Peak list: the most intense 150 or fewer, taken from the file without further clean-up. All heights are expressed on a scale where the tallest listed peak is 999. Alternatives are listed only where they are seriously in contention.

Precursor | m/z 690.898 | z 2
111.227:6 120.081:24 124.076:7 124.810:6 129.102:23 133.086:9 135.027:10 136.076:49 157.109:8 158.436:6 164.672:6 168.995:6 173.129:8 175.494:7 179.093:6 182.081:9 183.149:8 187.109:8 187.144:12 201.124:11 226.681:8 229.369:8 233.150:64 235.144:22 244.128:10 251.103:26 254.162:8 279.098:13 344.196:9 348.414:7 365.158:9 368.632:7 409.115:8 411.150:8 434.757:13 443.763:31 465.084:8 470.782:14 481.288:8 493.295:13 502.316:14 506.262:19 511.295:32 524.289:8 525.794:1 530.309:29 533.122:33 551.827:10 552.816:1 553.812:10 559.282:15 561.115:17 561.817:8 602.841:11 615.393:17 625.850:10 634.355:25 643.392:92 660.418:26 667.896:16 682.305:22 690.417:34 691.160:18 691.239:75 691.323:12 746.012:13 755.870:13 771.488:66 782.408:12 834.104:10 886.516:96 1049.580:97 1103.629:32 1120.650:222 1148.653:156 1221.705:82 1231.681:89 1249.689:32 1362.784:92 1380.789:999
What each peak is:
- imm(Y), 136.076
- y2, 233.150
- b2, 254.162
- b7-H2O²⁺, 434.757
- b7²⁺, 443.763
- a4, 502.316
- internal KDYV, 506.262
- b4, 530.309
- b5, 643.392
- b6, 771.488
- b7, 886.516
- b8, 1049.580
- a9, 1120.650
- b9, 1148.653
- a10, 1221.705
- b10-H2O, 1231.681
- b10, 1249.689
- prec, 1380.789
Potential peptides: {"RPIYIKDYVTL": "99%"}
Modifications: none
Elemental formula: C66H105N15O17
Theoretical neutral mass: 1379.7813 Da
Bonds covered: 8 of 10
Protein's organism: Homo sapiens
Order not fixed by the main ion series: R1-P2, I3-Y4

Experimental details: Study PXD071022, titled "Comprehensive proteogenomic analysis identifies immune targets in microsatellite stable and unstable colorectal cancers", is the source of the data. Sampled organism(s): Homo sapiens. Protease treatment was omitted before the peptides were measured. MS/MS acquired on Orbitrap Ascend.